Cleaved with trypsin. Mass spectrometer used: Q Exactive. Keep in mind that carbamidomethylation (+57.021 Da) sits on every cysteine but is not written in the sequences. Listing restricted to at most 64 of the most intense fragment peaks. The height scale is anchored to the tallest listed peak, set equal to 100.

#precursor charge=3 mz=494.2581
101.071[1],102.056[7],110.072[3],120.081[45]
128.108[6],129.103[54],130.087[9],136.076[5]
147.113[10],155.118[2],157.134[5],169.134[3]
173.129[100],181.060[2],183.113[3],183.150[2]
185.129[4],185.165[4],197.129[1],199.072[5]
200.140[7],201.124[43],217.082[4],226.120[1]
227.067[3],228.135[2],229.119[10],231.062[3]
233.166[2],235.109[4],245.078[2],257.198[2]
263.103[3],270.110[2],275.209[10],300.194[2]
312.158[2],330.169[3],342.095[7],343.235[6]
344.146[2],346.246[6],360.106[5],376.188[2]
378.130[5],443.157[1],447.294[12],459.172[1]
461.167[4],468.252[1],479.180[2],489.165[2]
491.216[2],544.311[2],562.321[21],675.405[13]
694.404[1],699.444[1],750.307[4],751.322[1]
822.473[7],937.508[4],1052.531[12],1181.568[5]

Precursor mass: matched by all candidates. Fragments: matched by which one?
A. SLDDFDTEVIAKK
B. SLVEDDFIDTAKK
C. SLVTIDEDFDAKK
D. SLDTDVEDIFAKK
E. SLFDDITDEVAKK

(B)
b and y ions matched: 4 for A, 12 for B, 6 for C, 4 for D and 4 for E.

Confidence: 0.99
Fragment ions:
| m/z | ion |
|---|---|
| 102.06 | immonium E |
| 120.08 | immonium F |
| 129.10 | y1-H2O |
| 130.09 | y1-NH3 |
| 147.11 | y1 |
| 173.13 | a2 |
| 183.11 | b2-H2O |
| 199.07 | internal DT-H2O |
| 200.14 | internal AK |
| 201.12 | b2 |
| 217.08 | internal DT |
| 227.07 | internal ED-H2O |
| 229.12 | internal VE |
| 231.06 | internal DD |
| 235.11 | internal DF-CO |
| 245.08 | internal ED |
| 257.20 | y2-H2O |
| 263.10 | internal DF |
| 275.21 | y2 |
| 300.19 | b3 |
| 312.16 | internal IDT-H2O |
| 330.17 | internal IDT |
| 342.10 | internal EDD-H2O |
| 344.15 | internal VED |
| 346.25 | y3 |
| 360.11 | internal EDD |
| 376.19 | internal DFI |
| 378.13 | internal DDF |
| 447.29 | y4 |
| 459.17 | internal VEDD |
| 491.22 | internal DDFI |
| 544.31 | y5-H2O |
| 562.32 | y5 |
| 675.41 | y6 |
| 822.47 | y7 |
| 937.51 | y8 |
| 1052.53 | y9 |
| 1181.57 | y10 |